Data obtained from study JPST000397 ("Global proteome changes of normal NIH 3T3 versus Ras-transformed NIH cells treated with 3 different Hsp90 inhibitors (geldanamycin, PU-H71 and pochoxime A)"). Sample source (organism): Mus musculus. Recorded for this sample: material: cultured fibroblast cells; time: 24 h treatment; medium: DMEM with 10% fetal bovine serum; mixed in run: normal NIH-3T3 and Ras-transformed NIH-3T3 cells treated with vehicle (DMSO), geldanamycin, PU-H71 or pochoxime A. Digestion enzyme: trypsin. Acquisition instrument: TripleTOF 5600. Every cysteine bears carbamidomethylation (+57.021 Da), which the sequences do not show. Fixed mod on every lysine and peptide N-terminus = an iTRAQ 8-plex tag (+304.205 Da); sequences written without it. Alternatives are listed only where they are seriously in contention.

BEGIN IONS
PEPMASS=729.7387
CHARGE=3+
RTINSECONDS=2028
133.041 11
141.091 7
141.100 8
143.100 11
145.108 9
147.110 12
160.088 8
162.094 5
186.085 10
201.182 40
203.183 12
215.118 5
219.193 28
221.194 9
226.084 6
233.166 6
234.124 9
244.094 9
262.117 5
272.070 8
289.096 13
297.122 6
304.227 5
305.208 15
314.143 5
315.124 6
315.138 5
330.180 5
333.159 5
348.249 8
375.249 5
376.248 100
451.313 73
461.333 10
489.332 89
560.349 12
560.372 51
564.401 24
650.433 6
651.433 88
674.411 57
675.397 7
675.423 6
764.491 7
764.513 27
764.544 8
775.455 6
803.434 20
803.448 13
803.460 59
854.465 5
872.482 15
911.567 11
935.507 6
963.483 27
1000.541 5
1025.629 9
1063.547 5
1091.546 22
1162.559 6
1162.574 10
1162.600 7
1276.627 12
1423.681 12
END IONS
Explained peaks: 451.313 is y1+ +K; 564.401 is y2+ +I; 651.433 is y3+ +S; 764.513 is y4+ +I; 1025.629 is y6+ +NF; 376.248 is b1+ +A; 489.332 is b2+ +I; 560.372 is b3+ +A; 674.411 is b4+ +N; 803.460 is b5+ +E; 963.483 is b6+ +C; 1091.546 is b7+ +Q; 1162.574 is b8+ +A; 1276.627 is b9+ +N; 1423.681 is b10+ +F; 348.249 is a1+; 461.333 is a2+; 775.455 is a5+; 1063.547 is a7+; 186.085 is AN internal; 234.124 is NF-CO internal; 262.117 is NF internal; 289.096 is CQ internal; 314.143 is QAN internal; 133.041 is imm. C(cam)
Shortlist:
1) AIANECQANFISIK, 0.99
PTMs: only the fixed ones; Elemental formula: C82[13C]14H159N25[15N]2O28S; Calculated monoisotopic mass: 2186.1979 Da; Precursor error: -1.7 ppm; Cleavages seen: 13 of 13; Protein match: Transitional endoplasmic reticulum ATPase (Vcp, Q01853); Protein positions: 530-543; Measured neutral mass: 2186.194 Da